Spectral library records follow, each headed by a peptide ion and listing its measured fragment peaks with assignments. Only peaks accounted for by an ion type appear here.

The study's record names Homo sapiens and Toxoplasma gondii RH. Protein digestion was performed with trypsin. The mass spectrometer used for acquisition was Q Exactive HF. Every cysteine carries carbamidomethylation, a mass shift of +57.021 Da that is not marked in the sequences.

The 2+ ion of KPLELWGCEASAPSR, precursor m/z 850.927
175.120 3 y1
321.230 4 b3-H2O
327.168 3 internal ASAP
340.188 7 internal PLE
450.272 3 b4-H2O
453.269 2 internal PLEL
517.273 2 y5
581.368 5 b5
588.311 5 y6
639.347 4 internal PLELW
767.446 5 b6
786.877 3 y14 2+
841.916 18 parent-H2O 2+
877.383 11 y8
934.406 70 y9
1120.485 100 y10
1233.573 49 y11
1362.613 50 y12
1475.684 50 y13
1572.751 54 y14
Confidence: very strong